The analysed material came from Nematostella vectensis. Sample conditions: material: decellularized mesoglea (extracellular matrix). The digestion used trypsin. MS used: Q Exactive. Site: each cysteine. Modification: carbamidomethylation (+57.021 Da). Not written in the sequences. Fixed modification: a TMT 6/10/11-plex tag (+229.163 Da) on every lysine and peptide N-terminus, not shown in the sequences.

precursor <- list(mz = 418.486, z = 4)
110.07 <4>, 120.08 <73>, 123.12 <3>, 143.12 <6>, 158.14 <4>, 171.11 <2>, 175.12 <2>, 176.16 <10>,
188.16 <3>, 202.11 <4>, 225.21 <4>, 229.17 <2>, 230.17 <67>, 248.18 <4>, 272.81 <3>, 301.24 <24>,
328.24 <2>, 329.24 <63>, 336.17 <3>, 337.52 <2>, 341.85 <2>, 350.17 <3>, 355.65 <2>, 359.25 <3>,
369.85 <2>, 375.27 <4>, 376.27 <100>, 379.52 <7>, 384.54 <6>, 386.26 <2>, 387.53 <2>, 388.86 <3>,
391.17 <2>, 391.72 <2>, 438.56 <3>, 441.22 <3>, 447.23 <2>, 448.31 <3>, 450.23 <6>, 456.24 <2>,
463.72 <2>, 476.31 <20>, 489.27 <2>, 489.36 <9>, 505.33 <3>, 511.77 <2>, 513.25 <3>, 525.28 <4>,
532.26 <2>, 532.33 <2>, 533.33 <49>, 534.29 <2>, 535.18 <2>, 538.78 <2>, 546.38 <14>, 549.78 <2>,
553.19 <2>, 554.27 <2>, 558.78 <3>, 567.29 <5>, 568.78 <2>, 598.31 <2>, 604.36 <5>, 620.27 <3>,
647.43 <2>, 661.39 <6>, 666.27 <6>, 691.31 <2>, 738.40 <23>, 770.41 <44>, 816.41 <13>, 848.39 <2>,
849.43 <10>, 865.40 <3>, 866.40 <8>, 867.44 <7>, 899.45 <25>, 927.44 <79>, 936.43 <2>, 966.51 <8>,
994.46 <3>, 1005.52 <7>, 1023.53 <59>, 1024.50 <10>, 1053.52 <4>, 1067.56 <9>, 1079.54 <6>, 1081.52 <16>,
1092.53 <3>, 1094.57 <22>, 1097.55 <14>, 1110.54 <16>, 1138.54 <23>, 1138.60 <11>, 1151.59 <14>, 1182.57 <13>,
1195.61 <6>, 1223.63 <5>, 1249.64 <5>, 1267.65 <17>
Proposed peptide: VFGAGVEPTGLK, carrying a calcium ion in place of two protons (+37.947 Da) at an undetermined site, probability 0.90
Protein: Calponin-homology (CH) domain-containing protein (NEMVEDRAFT_v1g239614, A7RNL3); Residues: 914-925; Neutral mass: 1669.915 Da
Interpreted peaks: 376.27 y1+; 927.44 b7+; 120.08 immonium F; 230.17 whole tag; 329.24 b1+; 533.33 b3+; 899.45 a7+; 301.24 a1+; 476.31 b2+; 546.38 y3+; 1182.57 b10+; 1138.60 y9+; 1024.50 b8+; 489.36 y2+; 1067.56 y8+; 1195.61 y10+; 661.39 b5+; 143.12 int(GL-CO); 604.36 b4+; 525.28 y8-H2O++; 359.25 y1-NH3+; 505.33 a3+; 448.31 a2+; 456.24 y6++; 171.11 int(GL); 647.43 y4+; 598.31 y10++; 534.29 y8++; 447.23 y6-H2O++